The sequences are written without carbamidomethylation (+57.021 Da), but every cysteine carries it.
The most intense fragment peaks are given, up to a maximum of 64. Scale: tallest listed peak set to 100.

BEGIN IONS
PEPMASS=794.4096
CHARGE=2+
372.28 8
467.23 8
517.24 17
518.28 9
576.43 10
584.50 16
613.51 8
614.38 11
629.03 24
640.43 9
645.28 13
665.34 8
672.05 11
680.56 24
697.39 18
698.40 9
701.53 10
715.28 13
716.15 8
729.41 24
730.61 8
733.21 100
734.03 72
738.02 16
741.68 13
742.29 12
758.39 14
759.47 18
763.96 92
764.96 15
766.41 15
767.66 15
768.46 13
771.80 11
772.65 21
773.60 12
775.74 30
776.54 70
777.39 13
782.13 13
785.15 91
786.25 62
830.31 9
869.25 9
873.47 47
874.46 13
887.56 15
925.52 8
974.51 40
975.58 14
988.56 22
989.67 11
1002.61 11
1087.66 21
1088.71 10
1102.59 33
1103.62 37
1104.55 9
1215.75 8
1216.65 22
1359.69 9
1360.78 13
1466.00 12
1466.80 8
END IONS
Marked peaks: y7 at 729.41, y9 at 873.47, y10 at 974.51, y11 at 1087.66, y12 at 1216.65, y13(2+) at 665.34, b3 at 372.28, b6 at 715.28, b6-H2O at 697.39, b5 or y6-H2O at 614.38, precursor-H2O(2+) at 785.15, b6-H2O+i at 698.40, y9+i at 874.46, y10+i at 975.58, y11+i at 1088.71
Rank 1: EELELTSGPTLEAAK 99%
Formula: C68H114N16O27
Explained intensity: 26%
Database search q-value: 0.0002
Protein's organism: Ceratopteris richardii
Precursor neutral mass: 1586.805 Da
Order not fixed by the main ion series: S7-G8, P9-K15

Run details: This one is from Ceratopteris richardii. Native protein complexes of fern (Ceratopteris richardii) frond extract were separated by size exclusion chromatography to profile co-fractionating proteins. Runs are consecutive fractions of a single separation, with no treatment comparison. Protease: trypsin. Run on Orbitrap Fusion. Fragments were measured at unit resolution, so match them within 0.5 m/z.